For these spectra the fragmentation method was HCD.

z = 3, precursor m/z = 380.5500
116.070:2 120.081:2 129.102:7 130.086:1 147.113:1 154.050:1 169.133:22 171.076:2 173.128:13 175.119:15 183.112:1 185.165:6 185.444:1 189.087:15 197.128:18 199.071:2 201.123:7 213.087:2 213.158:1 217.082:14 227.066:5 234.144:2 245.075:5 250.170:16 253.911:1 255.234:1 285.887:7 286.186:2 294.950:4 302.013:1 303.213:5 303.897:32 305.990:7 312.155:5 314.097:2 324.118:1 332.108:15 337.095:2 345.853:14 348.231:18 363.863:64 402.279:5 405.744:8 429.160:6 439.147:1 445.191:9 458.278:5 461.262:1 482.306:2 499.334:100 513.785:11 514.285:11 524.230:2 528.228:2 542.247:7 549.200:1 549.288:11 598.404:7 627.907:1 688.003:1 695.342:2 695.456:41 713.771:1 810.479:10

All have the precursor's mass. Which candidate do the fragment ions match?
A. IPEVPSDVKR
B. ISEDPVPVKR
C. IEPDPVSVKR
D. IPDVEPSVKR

Answer: B, ISEDPVPVKR. The matched b and y ions number 4 for A, 14 for B, 4 for C and 4 for D.

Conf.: very strong, 99%
Annotation: 169.133 [internal PV-CO], 173.128 [a2], 175.119 [y1], 183.112 [b2-H2O], 189.087 [internal SE-CO], 197.128 [internal PV], 199.071 [internal SE-H2O], 201.123 [b2], 213.087 [internal DP], 217.082 [internal SE], 227.066 [internal ED-H2O], 245.075 [internal ED], 250.170 [y4^2+], 286.186 [y2-NH3], 303.213 [y2], 312.155 [b3-H2O], 314.097 [internal SED-H2O], 332.108 [internal SED], 348.231 [y6^2+], 402.279 [y3], 405.744 [y7^2+], 429.160 [internal SEDP], 445.191 [b4], 461.262 [y8-H2O^2+], 482.306 [y4-NH3], 499.334 [y4], 513.785 [y9^2+], 514.285 [y9^2+ M+1], 524.230 [b5-H2O], 542.247 [b5], 598.404 [y5], 695.456 [y6], 810.479 [y7]